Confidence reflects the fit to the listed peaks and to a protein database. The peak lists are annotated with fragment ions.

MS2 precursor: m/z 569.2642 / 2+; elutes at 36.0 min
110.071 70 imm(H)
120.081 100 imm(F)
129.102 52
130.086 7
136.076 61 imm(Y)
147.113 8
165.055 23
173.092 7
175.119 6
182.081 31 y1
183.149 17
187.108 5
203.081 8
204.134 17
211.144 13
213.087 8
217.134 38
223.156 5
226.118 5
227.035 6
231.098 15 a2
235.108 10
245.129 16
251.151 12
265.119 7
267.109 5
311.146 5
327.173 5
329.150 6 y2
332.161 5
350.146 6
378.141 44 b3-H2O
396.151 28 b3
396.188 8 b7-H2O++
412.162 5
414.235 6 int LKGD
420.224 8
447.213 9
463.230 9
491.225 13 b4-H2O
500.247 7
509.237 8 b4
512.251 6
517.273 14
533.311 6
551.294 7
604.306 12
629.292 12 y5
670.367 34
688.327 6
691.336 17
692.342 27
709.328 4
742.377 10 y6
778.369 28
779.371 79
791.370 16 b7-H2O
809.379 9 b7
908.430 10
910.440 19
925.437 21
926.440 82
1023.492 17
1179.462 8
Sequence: EEHLKGDFY (confidence 99%)
Modified residues: none | Bond coverage: 4 of 8 | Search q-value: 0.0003 | From protein: Protein SON (SON, P18583) | Protein's organism: Homo sapiens | Measured neutral mass: 1136.514 Da | Stretches of unproven order: E1-H3, K5-D7

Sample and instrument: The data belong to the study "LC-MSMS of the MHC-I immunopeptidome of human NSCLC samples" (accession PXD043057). The analysed material came from Homo sapiens. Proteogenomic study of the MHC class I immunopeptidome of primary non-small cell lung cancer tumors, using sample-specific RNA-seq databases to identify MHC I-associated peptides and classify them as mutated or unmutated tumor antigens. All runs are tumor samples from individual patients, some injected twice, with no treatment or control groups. Frozen tumor tissue homogenized in CHAPS lysis buffer; MHC I complexes immunoprecipitated with W6/32 antibody beads, acid-eluted, peptides desalted on C18 stage tips; label-free nanoLC-MS/MS (C18, positive mode) on Q Exactive HF or Orbitrap Exploris 480. Sample conditions: material: lung tumor tissue; clinical group: non-small cell lung carcinoma; extract: MHC class I immunoprecipitation (W6/32), eluted peptides. No protease was added before measurement.